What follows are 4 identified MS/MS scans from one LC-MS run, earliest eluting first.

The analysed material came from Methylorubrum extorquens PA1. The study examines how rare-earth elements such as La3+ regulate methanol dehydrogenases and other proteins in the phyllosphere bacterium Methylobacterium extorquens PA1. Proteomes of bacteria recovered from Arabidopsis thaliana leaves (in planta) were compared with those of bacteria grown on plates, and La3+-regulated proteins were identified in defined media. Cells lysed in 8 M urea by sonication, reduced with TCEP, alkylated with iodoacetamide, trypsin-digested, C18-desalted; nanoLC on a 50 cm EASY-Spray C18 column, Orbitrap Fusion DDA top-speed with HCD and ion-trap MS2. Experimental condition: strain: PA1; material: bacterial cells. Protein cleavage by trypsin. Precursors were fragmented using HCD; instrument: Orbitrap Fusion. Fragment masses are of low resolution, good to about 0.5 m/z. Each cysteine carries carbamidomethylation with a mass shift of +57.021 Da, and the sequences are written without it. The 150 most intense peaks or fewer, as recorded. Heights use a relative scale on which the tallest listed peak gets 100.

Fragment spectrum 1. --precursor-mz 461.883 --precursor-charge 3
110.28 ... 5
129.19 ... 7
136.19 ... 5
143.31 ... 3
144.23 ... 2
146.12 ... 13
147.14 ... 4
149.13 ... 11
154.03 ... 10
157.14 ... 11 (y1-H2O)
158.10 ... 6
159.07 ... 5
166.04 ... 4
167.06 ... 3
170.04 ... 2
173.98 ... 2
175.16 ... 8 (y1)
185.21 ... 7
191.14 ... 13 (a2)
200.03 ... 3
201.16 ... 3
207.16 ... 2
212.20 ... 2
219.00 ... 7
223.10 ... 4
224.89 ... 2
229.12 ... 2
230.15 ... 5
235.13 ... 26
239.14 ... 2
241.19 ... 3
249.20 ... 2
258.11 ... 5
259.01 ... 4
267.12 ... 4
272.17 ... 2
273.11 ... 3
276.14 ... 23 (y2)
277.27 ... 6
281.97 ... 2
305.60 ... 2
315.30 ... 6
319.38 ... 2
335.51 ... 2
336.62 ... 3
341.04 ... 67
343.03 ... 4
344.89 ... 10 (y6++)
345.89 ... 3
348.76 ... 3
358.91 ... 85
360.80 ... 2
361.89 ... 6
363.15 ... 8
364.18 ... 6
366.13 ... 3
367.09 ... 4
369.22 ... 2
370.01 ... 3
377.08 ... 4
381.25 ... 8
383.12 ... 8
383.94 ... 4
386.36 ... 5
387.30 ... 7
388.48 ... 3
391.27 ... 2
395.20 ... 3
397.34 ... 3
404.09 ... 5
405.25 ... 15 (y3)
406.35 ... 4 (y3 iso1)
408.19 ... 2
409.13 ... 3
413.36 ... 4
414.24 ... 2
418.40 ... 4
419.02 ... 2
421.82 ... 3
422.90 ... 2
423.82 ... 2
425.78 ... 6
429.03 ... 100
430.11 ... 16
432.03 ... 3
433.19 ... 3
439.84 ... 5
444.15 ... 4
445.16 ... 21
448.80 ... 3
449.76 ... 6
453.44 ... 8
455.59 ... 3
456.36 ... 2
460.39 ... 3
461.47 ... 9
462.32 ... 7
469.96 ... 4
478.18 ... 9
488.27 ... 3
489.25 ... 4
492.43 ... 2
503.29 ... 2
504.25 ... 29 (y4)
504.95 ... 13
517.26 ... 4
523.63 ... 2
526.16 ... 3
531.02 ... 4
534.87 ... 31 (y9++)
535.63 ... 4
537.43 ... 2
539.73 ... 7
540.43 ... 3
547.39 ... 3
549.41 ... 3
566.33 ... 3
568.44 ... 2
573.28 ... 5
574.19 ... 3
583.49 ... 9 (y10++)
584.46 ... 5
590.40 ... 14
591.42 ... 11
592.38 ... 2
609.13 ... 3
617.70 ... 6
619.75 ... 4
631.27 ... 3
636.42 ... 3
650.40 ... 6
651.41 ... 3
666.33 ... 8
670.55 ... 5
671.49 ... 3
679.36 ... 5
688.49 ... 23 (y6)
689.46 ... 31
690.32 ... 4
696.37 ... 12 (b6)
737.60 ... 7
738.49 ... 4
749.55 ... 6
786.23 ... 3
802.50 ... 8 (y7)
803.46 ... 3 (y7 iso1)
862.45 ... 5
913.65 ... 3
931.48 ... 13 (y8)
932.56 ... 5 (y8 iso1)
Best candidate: MSPHENPSVETR
Probability correct: 0.99
Other candidates: none close
Bonds covered: 9 of 11

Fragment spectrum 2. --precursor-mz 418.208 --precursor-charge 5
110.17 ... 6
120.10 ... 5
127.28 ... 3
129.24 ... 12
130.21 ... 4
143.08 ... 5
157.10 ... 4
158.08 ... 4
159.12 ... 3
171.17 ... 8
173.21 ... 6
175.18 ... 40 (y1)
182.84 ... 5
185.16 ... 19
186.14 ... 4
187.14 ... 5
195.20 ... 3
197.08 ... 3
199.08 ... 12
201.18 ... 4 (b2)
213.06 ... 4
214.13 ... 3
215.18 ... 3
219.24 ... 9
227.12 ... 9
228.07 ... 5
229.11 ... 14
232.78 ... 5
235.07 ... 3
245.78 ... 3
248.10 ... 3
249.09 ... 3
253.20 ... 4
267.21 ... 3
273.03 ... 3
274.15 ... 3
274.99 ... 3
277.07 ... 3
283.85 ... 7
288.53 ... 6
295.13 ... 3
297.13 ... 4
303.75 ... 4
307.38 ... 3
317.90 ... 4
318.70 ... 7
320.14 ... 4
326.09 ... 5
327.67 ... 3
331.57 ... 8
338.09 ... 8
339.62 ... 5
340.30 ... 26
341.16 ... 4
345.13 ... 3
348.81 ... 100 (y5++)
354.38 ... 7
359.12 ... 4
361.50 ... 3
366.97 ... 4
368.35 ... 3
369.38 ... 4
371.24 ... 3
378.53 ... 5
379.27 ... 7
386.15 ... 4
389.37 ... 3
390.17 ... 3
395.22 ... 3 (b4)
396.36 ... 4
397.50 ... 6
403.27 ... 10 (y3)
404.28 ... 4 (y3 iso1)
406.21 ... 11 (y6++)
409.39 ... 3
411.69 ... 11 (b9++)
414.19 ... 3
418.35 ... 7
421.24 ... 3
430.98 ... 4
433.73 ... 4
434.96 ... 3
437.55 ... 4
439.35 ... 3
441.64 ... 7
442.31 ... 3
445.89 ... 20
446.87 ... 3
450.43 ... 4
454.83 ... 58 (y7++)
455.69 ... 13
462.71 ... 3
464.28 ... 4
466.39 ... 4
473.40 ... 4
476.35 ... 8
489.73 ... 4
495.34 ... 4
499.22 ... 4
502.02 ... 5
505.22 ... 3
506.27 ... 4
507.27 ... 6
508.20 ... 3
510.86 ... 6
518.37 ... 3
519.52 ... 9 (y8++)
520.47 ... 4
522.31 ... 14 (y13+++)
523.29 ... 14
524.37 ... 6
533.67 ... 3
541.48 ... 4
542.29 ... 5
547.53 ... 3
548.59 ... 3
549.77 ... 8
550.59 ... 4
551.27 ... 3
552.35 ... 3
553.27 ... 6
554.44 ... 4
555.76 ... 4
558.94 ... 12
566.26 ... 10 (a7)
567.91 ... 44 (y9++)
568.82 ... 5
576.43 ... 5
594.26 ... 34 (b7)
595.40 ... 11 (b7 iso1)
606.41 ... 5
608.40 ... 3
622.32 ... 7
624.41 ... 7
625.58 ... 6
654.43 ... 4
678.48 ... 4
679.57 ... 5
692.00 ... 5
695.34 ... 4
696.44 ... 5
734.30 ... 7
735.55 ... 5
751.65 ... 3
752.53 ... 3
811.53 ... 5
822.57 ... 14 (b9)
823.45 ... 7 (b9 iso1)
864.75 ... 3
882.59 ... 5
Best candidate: SLHGAGALDMPEPDHRLDR
Probability correct: 0.99
Other candidates: none close
Bonds covered: 12 of 18

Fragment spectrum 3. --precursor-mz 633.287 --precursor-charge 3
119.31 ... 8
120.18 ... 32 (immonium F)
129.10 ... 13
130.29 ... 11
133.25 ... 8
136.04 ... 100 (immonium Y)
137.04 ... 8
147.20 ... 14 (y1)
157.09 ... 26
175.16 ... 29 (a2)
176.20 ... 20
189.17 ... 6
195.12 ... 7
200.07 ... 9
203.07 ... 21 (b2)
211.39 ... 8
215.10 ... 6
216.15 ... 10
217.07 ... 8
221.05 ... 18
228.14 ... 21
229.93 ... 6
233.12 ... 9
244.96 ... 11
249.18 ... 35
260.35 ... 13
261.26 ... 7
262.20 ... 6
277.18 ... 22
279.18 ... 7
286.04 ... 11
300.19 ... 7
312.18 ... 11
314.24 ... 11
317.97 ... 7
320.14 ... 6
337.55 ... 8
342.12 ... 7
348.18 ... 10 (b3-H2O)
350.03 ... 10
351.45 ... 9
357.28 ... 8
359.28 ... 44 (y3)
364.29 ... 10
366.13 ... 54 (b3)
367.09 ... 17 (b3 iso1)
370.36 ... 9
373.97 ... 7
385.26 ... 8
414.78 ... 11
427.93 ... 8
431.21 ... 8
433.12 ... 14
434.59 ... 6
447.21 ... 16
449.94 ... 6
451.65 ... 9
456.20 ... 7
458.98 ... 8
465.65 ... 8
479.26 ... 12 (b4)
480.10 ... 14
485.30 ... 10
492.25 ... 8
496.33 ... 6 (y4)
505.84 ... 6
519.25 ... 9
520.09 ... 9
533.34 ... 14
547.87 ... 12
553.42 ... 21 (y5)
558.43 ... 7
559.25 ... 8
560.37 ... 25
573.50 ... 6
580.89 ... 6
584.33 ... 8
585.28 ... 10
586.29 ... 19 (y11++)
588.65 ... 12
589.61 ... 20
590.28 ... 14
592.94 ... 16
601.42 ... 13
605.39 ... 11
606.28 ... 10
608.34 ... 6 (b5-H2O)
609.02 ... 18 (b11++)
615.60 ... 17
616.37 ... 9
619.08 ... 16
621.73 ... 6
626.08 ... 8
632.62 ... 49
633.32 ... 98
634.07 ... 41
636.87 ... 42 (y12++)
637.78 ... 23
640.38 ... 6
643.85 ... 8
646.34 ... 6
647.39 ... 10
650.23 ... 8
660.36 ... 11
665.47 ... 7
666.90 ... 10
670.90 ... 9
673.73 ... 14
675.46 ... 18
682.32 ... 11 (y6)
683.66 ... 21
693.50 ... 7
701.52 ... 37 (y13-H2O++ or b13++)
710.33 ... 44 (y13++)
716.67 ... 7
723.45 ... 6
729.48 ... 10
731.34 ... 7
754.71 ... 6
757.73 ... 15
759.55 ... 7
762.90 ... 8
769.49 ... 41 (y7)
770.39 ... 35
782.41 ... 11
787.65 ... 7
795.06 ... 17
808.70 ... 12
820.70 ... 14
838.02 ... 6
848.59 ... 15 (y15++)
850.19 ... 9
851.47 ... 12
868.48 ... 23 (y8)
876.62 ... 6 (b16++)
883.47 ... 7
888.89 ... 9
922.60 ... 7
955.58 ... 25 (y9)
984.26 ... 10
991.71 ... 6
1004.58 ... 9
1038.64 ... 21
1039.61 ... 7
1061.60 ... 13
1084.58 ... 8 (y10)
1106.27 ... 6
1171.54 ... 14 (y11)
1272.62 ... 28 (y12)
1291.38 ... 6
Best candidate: SDYLFTSESVSEGHPDK
Probability correct: 0.99
Other candidates: none close
Bonds covered: 14 of 16

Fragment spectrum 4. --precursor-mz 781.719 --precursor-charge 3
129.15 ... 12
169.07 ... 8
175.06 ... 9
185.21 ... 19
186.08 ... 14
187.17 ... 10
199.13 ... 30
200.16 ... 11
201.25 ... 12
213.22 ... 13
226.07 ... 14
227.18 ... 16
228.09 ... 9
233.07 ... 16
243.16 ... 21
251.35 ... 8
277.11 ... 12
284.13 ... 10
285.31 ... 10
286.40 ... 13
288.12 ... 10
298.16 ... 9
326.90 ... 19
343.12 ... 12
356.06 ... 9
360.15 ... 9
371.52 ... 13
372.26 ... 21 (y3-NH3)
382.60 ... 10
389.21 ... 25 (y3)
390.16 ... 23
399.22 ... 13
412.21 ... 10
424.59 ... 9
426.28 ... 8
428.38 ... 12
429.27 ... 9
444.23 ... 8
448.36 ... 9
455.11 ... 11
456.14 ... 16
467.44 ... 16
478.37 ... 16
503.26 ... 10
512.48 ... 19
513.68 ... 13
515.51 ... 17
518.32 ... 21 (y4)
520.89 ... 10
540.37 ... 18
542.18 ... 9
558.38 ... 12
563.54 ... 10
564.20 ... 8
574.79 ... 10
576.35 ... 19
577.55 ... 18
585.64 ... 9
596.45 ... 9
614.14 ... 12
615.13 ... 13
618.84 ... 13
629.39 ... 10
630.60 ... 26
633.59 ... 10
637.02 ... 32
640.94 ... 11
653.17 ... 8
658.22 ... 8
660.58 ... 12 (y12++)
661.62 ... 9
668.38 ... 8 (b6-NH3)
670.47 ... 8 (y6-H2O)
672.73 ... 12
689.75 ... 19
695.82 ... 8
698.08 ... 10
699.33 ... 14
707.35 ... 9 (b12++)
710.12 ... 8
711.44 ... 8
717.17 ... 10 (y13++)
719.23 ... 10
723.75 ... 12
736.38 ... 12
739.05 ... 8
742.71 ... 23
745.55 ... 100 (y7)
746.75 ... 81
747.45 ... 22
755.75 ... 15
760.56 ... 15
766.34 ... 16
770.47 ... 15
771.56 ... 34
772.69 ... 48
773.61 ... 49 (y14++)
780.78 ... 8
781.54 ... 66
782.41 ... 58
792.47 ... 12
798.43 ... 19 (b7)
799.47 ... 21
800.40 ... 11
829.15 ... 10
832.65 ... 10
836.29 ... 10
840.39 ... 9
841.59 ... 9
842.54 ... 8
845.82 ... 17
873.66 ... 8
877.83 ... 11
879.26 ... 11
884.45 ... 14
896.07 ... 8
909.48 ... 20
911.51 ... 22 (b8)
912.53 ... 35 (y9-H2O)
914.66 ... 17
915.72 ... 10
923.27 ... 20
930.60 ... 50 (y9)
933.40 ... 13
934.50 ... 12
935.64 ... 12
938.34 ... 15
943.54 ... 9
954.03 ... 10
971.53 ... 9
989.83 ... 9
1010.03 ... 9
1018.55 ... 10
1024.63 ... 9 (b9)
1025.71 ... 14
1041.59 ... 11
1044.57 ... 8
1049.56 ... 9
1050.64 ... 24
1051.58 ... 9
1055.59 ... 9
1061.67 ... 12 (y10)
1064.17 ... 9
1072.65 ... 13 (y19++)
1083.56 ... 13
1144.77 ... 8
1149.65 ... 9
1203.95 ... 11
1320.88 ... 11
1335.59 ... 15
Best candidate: AQHTCSLILEEMGQGGLETIR
Probability correct: 0.99
Other candidates: none close
Bonds covered: 9 of 20